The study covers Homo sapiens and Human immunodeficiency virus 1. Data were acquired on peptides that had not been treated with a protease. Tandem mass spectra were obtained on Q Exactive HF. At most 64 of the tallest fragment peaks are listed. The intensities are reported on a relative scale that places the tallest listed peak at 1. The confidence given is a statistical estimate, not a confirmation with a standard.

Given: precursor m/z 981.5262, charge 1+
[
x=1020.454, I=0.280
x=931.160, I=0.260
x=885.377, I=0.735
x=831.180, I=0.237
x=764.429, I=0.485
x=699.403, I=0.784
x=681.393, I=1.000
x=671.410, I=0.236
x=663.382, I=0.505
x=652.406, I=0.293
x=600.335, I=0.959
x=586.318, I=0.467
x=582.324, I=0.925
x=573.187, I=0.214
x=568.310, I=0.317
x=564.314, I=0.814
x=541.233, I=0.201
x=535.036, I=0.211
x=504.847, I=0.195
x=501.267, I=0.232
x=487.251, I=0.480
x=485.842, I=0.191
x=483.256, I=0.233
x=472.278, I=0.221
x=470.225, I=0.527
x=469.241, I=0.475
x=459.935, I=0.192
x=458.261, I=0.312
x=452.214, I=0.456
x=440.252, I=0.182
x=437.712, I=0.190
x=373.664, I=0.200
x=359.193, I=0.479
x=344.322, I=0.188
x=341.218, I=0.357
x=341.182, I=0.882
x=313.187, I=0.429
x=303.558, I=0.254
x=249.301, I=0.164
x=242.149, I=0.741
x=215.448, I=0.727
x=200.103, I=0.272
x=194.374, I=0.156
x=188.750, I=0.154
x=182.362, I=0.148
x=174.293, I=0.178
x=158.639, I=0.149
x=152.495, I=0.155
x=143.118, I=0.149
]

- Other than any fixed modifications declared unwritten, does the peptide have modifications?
  Nope.

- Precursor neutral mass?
  980.519 Da, where the mass equals 1 times (m/z − 1.00728).

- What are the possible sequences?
  IQASTVVTY, probability 0.99

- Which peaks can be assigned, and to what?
  m/z 242.149: b2+
m/z 313.187: b3+
m/z 359.193: internal ASTV
m/z 483.256: b5-H2O+
m/z 501.267: b5+
m/z 600.335: b6+
m/z 671.410: a7+
m/z 681.393: b7-H2O+
m/z 699.403: b7+

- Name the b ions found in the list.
  b2, b3, b5, b6 and b7.

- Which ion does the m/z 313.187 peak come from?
  The m/z 313.187 peak is b3+, meaning the first 3 residues (IQA), charge 1+.